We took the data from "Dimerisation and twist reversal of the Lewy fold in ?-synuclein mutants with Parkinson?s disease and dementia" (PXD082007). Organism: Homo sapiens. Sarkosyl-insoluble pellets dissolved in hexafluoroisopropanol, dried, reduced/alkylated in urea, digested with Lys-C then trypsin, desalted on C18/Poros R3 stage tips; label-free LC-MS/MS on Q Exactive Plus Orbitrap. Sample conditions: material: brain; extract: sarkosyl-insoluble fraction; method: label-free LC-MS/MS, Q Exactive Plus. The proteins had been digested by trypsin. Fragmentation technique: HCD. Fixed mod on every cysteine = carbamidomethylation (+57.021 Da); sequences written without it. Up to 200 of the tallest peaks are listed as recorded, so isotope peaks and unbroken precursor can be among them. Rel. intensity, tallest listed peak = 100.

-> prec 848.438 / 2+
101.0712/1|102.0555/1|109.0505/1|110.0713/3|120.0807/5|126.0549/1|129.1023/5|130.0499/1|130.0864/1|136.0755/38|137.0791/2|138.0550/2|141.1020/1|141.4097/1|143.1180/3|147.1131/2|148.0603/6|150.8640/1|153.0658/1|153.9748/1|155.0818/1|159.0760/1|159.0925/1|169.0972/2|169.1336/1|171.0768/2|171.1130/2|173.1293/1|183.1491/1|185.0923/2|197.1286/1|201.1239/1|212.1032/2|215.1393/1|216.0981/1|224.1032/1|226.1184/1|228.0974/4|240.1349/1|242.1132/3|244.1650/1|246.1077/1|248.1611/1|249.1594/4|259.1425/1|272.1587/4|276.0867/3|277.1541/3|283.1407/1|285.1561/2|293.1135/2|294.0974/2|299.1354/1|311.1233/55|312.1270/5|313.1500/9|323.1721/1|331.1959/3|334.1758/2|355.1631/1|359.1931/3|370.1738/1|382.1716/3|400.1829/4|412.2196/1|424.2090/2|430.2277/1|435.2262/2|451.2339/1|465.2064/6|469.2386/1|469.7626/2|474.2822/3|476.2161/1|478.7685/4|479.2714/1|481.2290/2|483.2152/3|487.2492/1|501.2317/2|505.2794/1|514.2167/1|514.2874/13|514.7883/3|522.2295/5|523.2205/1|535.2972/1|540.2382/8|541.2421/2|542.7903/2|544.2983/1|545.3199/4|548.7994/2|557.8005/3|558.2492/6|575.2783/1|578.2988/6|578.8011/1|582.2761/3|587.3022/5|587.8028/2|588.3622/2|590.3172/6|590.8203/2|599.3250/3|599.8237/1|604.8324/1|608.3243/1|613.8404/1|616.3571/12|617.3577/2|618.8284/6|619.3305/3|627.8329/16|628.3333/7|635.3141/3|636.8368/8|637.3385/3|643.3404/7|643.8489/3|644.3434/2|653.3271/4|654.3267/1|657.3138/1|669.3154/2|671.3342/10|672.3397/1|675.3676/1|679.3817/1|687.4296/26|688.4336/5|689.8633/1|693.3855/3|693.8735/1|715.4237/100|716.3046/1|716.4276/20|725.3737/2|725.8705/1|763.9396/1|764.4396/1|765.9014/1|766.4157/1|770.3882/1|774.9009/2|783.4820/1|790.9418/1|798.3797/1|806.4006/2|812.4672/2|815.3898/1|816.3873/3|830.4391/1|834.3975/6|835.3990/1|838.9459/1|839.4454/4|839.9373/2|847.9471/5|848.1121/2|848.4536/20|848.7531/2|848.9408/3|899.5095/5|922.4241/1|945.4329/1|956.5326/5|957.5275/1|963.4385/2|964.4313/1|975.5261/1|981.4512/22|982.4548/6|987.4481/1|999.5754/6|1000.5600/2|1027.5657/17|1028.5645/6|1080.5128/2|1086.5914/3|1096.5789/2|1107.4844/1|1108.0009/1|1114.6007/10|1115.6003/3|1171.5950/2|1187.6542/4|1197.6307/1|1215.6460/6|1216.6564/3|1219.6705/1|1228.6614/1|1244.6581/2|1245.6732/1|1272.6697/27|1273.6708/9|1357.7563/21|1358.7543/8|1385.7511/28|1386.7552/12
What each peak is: y1 at 148.0603, y2 at 311.1233, y3 at 424.2090, y4 at 481.2290, y5 at 582.2761, y10 at 981.4512, y11 at 1080.5128, b2 at 171.1130, b4 at 474.2822, b5 at 545.3199, b6 at 616.3571, b7 at 715.4237, b9 at 899.5095, b10 at 956.5326, b10++ at 478.7685, b11 at 1027.5657, b11++ at 514.2874, b12 at 1114.6007, b12++ at 557.8005, b13 at 1215.6460, b13++ at 608.3243, b14 at 1272.6697, b14++ at 636.8368, b15 at 1385.7511, b15++ at 693.3855, y1-H2O at 130.0499, y2-H2O at 293.1135, y10-H2O at 963.4385, b6-NH3 at 599.3250, b10-H2O++ at 469.7626, b11-H2O++ at 505.2794, b12-H2O at 1096.5789, b12-H2O++ at 548.7994, b13-H2O at 1197.6307, b14-H2O++ at 627.8329, b16-H2O++ at 765.9014, a2 at 143.1180, a6 at 588.3622, a7 at 687.4296, a11 at 999.5754, a13 at 1187.6542, a15 at 1357.7563, int(AS) at 159.0760, int(VP-CO) at 169.1336, int(PS) at 185.0923, int(VP) at 197.1286, int(SGA) at 216.0981, int(PSG-H2O) at 224.1032, int(STG-H2O) at 228.0974, int(PSG) at 242.1132, int(STG) at 246.1077, int(IY-CO) at 249.1594, int(TGI) at 272.1587, int(IY) at 277.1541, int(PSGA) at 313.1500, int(GIY) at 334.1758, int(STGI) at 359.1931, int(PSGAS) at 400.1829, int(TGIY) at 435.2262, int(PSGAST) at 501.2317, immonium E at 102.0555, immonium F at 120.0807, immonium Y at 136.0755, immonium Y isotope at 137.0791, y2 isotope at 312.1270, b10++ isotope at 479.2714, b11++ isotope at 514.7883, b6 isotope at 617.3577, b14-H2O++ isotope at 628.3333, b14++ isotope at 637.3385, a7 isotope at 688.4336, b7 isotope at 716.4276, b10 isotope at 957.5275, y10 isotope at 982.4548, b11 isotope at 1028.5645, b12 isotope at 1115.6003, b13 isotope at 1216.6564, b14 isotope at 1273.6708, a15 isotope at 1358.7543, b15 isotope at 1386.7552
Candidates:
1) GLFRAAVPSGASTGIYE (confidence 0.99)
Modified residues: none
Calculated mass: 1694.8628 Da
Intensity explained: 71%
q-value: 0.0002
Precursor neutral mass: 1694.861 Da
Stretches of unproven order: G1-L2, F3-R4, P8-S9